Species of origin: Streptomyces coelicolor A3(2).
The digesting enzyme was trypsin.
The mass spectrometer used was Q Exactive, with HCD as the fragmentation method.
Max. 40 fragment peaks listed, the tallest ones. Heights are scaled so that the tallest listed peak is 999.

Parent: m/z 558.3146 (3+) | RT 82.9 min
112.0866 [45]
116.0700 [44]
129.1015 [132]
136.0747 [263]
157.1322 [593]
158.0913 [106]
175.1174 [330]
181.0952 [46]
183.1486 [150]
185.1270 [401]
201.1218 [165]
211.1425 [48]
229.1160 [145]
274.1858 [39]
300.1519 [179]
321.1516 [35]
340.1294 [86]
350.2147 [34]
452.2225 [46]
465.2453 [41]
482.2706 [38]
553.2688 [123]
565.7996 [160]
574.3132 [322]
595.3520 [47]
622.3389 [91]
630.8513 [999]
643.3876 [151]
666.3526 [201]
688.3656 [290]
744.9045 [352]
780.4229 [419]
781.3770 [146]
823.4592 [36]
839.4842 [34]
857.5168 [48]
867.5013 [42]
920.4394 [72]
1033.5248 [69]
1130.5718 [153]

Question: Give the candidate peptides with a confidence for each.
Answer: IALDLPLRDITGGYR
Confidence in the match: 99%

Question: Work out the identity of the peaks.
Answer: 112.0866 is imm. R-NH3; 136.0747 is imm. Y; 157.1322 is a2+; 158.0913 is y1-NH3+; 175.1174 is y1+; 183.1486 is internal LP-CO; 185.1270 is b2+; 201.1218 is internal LD-CO; 211.1425 is internal LP; 229.1160 is internal LD; 300.1519 is internal ALD; 321.1516 is y2-NH3+; 452.2225 is y4+; 482.2706 is internal PLRD; 553.2688 is y5+; 565.7996 is y10-NH3++; 574.3132 is y10++; 595.3520 is internal PLRDI; 622.3389 is y11-NH3++; 630.8513 is y11++; 666.3526 is y6+; 688.3656 is y12++; 744.9045 is y13++; 780.4229 is y14++; 781.3770 is y7+; 1033.5248 is y9-NH3+

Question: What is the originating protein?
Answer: Glycosyl transferase (SCO1423, Q9RKY2), residues 165 to 179.

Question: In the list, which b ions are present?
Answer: b2.